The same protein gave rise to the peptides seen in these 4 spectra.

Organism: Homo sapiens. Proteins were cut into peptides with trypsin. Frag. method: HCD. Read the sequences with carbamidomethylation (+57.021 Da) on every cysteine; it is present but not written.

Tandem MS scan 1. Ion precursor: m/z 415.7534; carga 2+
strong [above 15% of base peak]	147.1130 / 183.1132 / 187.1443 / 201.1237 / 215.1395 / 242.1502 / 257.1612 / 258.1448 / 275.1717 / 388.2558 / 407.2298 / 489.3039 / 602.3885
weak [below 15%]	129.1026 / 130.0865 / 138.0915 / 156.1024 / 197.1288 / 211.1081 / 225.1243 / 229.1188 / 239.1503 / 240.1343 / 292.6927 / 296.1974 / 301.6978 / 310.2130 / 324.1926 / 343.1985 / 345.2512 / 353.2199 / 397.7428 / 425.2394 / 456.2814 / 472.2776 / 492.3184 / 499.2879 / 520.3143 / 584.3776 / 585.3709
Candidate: EVLTIQK (secure, 99%)
Annotation: [(129.1026, "y1-H2O"), (130.0865, "y1-NH3"), (147.1130, "y1"), (187.1443, "internal LT-CO"), (197.1288, "internal LT-H2O"), (201.1237, "a2"), (211.1081, "b2-H2O"), (215.1395, "internal LT"), (229.1188, "b2"), (242.1502, "internal IQ"), (257.1612, "y2-H2O"), (258.1448, "y2-NH3"), (275.1717, "y2"), (292.6927, "y5-H2O²⁺"), (301.6978, "y5²⁺"), (324.1926, "b3-H2O"), (343.1985, "internal TIQ"), (388.2558, "y3"), (425.2394, "b4-H2O"), (456.2814, "internal LTIQ"), (472.2776, "y4-NH3"), (489.3039, "y4"), (584.3776, "y5-H2O"), (602.3885, "y5")]

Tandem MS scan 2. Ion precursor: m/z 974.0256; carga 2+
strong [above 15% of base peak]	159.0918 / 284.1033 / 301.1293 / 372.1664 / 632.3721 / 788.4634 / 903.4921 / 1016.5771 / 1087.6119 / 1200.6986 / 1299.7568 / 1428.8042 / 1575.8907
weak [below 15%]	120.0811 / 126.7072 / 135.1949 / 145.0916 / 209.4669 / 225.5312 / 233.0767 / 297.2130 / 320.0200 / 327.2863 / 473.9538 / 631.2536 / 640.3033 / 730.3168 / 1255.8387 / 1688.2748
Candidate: WNAFEVLALDGVSSGILR (secure, 99%)
Annotation: [(120.0811, "imm. F"), (159.0918, "imm. W"), (284.1033, "b2-NH3"), (301.1293, "b2"), (372.1664, "b3"), (631.2536, "b5-NH3"), (632.3721, "y6"), (730.3168, "b6-NH3"), (788.4634, "y8"), (903.4921, "y9"), (1016.5771, "y10"), (1087.6119, "y11"), (1200.6986, "y12"), (1299.7568, "y13"), (1428.8042, "y14"), (1575.8907, "y15")]

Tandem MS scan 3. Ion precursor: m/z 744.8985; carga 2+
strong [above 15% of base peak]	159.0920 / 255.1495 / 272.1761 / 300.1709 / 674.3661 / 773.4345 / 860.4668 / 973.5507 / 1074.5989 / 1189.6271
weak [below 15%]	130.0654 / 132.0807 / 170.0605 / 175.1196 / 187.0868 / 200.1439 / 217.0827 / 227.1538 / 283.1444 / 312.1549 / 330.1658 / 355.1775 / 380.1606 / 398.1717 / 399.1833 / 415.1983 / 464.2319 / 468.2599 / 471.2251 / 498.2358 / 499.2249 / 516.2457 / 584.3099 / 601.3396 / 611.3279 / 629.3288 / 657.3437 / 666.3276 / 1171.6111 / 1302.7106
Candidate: WLDTLSVPLSMAR (secure, 99%)
Annotation: [(159.0920, "imm. W"), (175.1196, "y1"), (217.0827, "internal DT"), (272.1761, "a2"), (300.1709, "b2"), (312.1549, "internal LDT-H2O"), (330.1658, "internal LDT"), (415.1983, "b3"), (464.2319, "y4"), (498.2358, "b4-H2O"), (516.2457, "b4"), (601.3396, "a5"), (629.3288, "b5"), (657.3437, "y6-NH3"), (674.3661, "y6"), (773.4345, "y7"), (860.4668, "y8"), (973.5507, "y9"), (1074.5989, "y10"), (1171.6111, "y11-H2O"), (1189.6271, "y11"), (1302.7106, "y12")]

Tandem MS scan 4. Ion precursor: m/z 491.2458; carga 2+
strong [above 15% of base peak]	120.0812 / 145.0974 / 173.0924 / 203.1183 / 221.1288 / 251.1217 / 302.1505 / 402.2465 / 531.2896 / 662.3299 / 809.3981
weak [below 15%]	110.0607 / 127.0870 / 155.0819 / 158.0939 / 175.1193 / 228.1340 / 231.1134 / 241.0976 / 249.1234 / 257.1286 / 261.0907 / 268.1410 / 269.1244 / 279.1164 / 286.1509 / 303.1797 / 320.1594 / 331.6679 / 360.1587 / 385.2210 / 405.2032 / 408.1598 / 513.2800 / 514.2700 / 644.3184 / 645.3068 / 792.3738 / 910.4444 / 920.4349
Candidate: ATFMEVQR (secure, 99%)
Annotation: [(120.0812, "imm. F"), (145.0974, "a2"), (155.0819, "b2-H2O"), (158.0939, "y1-NH3"), (173.0924, "b2"), (175.1193, "y1"), (221.1288, "internal TF-CO"), (228.1340, "internal VQ"), (231.1134, "internal TF-H2O"), (249.1234, "internal TF"), (251.1217, "internal FM-CO"), (261.0907, "internal ME"), (279.1164, "internal FM"), (286.1509, "y2-NH3"), (302.1505, "b3-H2O"), (303.1797, "y2"), (320.1594, "b3"), (331.6679, "y5²⁺"), (360.1587, "internal MEV"), (385.2210, "y3-NH3"), (402.2465, "y3"), (405.2032, "y6²⁺"), (408.1598, "internal FME"), (513.2800, "y4-H2O"), (531.2896, "y4"), (644.3184, "y5-H2O"), (645.3068, "y5-NH3"), (662.3299, "y5"), (792.3738, "y6-NH3"), (809.3981, "y6"), (910.4444, "y7")]

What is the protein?
Gamma-2-syntrophin (SNTG2, Q9NY99).

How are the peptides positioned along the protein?
EVLTIQK (50-56), WLDTLSVPLSMAR (216-228), WNAFEVLALDGVSSGILR (241-258), ATFMEVQR (419-426).

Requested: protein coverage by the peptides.
They account for 46 of the protein's 539 residues (9%).